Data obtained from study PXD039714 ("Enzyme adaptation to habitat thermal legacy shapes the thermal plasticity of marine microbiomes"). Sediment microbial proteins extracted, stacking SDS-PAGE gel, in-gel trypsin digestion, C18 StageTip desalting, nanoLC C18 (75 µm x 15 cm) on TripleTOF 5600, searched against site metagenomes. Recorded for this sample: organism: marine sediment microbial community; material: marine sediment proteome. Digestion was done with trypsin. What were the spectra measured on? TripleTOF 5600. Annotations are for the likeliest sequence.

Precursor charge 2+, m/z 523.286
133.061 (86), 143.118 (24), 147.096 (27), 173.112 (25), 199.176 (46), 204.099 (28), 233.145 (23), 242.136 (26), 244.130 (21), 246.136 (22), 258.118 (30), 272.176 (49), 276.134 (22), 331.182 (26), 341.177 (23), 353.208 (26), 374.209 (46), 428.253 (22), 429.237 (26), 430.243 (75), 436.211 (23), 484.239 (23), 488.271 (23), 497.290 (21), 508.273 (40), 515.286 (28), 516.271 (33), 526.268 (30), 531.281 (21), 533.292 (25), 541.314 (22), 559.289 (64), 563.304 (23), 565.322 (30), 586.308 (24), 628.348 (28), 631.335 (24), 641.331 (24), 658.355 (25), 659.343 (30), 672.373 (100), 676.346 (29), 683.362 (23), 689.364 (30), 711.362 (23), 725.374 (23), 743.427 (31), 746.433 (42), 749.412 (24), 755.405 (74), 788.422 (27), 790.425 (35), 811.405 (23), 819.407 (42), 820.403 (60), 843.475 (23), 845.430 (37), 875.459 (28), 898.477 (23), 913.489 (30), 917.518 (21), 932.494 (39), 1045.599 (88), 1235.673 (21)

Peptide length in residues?
9 residues in total.

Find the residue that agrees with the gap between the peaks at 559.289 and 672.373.
The difference is 113.084, which corresponds to leucine or isoleucine (L/I), residue mass 113.084.

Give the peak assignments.
272.176 y2 +PR, 430.243 y4 +GT, 559.289 y5 +E, 672.373 y6 +L, 819.407 y7 +M(+15.99), 932.494 y8 +L, 374.209 b3 +ILM(+15.99), 755.405 y7-CH4SO

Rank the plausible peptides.
1) ILM(+15.99)LEGTPR | 90%

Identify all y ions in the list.
y2, y4, y5, y6, y7 and y8.